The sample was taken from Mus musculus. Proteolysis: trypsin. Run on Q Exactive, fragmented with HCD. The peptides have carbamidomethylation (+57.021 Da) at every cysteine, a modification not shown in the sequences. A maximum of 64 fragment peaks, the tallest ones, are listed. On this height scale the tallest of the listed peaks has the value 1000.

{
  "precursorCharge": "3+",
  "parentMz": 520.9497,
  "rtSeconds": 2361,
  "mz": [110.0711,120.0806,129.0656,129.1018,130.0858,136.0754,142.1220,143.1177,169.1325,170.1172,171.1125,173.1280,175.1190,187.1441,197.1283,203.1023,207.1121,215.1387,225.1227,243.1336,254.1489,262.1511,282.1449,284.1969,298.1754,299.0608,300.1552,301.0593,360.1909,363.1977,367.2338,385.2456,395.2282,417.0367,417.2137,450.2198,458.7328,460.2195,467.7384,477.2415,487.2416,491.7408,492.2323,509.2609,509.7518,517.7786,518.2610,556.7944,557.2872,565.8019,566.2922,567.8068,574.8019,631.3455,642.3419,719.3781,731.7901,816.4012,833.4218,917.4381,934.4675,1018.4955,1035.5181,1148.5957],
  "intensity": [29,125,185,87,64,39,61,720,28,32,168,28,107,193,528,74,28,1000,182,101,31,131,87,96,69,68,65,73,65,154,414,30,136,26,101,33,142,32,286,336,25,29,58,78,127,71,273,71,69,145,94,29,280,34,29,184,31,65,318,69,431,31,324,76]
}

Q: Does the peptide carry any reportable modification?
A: Yes. To be listed: a diglycine remnant of ubiquitin on K9.

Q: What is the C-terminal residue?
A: R, that is, arginine.

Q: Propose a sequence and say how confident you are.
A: EIGILTTNK[GG]NTSR
Confidence in the match: very high

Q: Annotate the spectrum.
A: 143.1177 [int IG-CO] | 171.1125 [int IG] | 175.1190 [y(1)] | 203.1023 [int TT] | 215.1387 [a(2)] | 225.1227 [b(2)-H2O] | 243.1336 [b(2)] | 262.1511 [y(2)] | 282.1449 [b(3)-H2O] | 284.1969 [int IGI] | 300.1552 [b(3)] | 360.1909 [y(5)²⁺] | 363.1977 [y(3)] | 385.2456 [int GILT] | 395.2282 [b(4)-H2O] | 417.2137 [y(6)²⁺] | 458.7328 [y(7)-H2O²⁺] | 467.7384 [y(7)²⁺] | 477.2415 [y(4)] | 509.2609 [y(8)-H2O²⁺] | 509.7518 [y(8)-NH3²⁺] | 518.2610 [y(8)²⁺] | 565.8019 [y(9)-H2O²⁺] | 566.2922 [y(9)-NH3²⁺] | 574.8019 [y(9)²⁺] | 631.3455 [y(10)²⁺] | 719.3781 [y(5)] | 816.4012 [y(6)-NH3] | 833.4218 [y(6)] | 917.4381 [y(7)-NH3] | 934.4675 [y(7)] | 1018.4955 [y(8)-NH3] | 1035.5181 [y(8)] | 1148.5957 [y(9)]

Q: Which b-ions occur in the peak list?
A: b2 and b3.

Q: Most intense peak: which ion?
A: m/z 215.1387: a(2), the first 2 residues (EI), charge 1+, minus CO.

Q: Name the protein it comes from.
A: Abl interactor 1 (Abi1, Q8CBW3), residues 108 to 120; the same sequence is also encoded elsewhere (other genes: 1).

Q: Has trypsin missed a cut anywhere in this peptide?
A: Zero missed sites.